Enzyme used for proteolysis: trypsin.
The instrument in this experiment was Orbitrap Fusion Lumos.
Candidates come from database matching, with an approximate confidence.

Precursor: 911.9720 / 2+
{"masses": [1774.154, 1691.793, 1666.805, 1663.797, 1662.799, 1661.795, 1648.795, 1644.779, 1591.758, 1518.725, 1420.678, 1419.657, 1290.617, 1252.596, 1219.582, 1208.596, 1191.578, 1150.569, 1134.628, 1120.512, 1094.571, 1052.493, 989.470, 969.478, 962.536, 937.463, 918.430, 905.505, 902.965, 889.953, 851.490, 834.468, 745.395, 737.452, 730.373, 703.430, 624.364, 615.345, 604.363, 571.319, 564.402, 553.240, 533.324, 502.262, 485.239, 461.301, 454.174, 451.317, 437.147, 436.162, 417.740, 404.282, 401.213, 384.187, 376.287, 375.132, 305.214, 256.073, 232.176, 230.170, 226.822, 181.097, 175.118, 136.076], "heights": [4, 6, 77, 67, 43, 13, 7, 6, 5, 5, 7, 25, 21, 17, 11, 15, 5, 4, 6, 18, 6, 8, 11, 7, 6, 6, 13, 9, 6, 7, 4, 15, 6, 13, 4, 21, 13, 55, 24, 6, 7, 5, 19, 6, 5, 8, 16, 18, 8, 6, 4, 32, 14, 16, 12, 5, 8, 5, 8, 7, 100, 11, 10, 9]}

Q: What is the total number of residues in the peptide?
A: Peptide length = 14 residues.

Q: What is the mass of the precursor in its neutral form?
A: 1821.929 Da, calculated as (m/z − 1.00728) × 2.

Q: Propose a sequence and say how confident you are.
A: [TMTpro]-VEAVMAGMDITPER (99%)

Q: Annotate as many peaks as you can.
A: 175.118 is y1; 305.214 is intact tag; 375.132 is internal-AGMD; 376.287 is a1; 384.187 is y3-NH3; 401.213 is y3; 404.282 is b1; 485.239 is y4-NH3; 502.262 is y4; 533.324 is b2; 604.363 is b3; 615.345 is y5; 703.430 is b4; 730.373 is y6; 834.468 is b5; 902.965 is prec-H2O²⁺; 905.505 is b6; 918.430 is y8; 962.536 is b7; 989.470 is y9; 1120.512 is y10; 1208.596 is b9; 1219.582 is y11; 1290.617 is y12; 1419.657 is y13

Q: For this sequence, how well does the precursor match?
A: Computed m/z 911.9717, giving +0.3 ppm error.